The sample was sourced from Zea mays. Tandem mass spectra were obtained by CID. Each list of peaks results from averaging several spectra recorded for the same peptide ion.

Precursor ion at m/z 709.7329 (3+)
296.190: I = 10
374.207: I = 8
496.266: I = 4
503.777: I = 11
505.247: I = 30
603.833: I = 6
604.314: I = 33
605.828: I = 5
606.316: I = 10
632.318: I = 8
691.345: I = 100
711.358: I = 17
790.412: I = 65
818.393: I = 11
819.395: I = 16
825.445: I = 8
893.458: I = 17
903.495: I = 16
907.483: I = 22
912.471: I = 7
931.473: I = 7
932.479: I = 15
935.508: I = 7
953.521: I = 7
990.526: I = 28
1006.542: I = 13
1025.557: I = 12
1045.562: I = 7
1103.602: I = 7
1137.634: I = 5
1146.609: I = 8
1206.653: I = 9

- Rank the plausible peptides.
  LSLPPSLTGSAISLVSVMQAR
Match confidence: secure, 99%
Also possible: none

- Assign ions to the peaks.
  374.207 (y3) | 505.247 (y4) | 604.314 (y5) | 691.345 (y6) | 790.412 (y7) | 903.495 (y8) | 990.526 (y9) | 1103.602 (y10) | 907.483 (y18++) | 953.521 (b10) | 1137.634 (b12) | 296.190 (b3-H2O) | 935.508 (b10-H2O) | 1006.542 (b11-H2O) | 1206.653 (b13-H2O) | 496.266 (internal PPSLT)

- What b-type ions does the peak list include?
  b10 and b12.

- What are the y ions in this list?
  y3, y4, y5, y6, y7, y8, y9, y10 and y18.